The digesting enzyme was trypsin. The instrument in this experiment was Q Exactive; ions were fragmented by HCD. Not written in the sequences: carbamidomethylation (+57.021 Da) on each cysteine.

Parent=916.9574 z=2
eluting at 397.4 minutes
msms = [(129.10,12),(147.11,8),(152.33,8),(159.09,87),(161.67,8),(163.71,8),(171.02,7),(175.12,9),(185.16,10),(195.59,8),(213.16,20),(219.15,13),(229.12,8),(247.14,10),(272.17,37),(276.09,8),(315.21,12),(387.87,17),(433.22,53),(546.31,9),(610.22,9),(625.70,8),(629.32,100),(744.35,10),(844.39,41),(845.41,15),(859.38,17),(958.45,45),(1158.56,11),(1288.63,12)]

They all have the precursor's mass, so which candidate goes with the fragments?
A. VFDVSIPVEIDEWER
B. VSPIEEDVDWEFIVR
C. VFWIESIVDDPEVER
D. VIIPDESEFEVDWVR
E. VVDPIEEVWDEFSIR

C

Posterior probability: 0.99
Ion assignments: 159.09 imm(W); 175.12 y1; 185.16 internal-IV-CO; 213.16 internal-IV; 219.15 a2; 229.12 internal-EV; 247.14 b2; 433.22 b3; 546.31 b4; 629.32 y5; 744.35 y6; 859.38 y7; 958.45 y8; 1158.56 y10